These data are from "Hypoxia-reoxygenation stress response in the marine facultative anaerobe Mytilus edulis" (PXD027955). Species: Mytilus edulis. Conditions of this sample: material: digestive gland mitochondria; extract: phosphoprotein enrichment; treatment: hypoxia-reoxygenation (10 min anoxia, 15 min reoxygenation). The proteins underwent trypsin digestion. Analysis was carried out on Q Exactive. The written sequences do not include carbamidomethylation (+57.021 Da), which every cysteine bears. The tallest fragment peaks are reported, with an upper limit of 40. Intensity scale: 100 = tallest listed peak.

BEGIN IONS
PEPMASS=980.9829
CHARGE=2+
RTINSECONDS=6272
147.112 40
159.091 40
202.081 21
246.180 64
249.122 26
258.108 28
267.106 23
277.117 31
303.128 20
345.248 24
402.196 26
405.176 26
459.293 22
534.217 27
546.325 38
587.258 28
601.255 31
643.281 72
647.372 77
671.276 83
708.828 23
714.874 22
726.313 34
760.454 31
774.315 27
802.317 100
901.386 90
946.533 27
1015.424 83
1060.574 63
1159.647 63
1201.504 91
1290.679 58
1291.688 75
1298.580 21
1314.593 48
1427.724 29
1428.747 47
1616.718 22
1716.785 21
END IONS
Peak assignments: 147.112: y_1+; 159.091: imm W; 202.081: int(SN); 246.180: y_2+; 249.122: a_2+; 258.108: int(EQ); 267.106: int(EH); 277.117: b_2+; 303.128: int(TSN); 345.248: y_3+; 402.196: int(TSNV); 405.176: b_3+; 459.293: y_4+; 534.217: b_4+; 546.325: y_5+; 601.255: b_9++; 643.281: a_5+; 647.372: y_6+; 671.276: b_5+; 760.454: y_7+; 802.317: b_6+; 901.386: b_7+; 946.533: y_8+; 1015.424: b_8+; 1060.574: y_9+; 1159.647: y_10+; 1201.504: b_9+; 1290.679: y_11+; 1291.688: y_11+ isotope; 1314.593: b_10+; 1616.718: b_13+
Putative peptide: FEQEHMVNWITSNVVK
Match probability: 99%
Chemical formula: C88H133N23O26S; Precursor error: -0.0 ppm; Source protein: ATP synthase subunit b (MEDL_26226, A0A8S3S1F7); Location: 244-259; Protein's organism: Mytilus edulis; Order taken from the database: F1-E2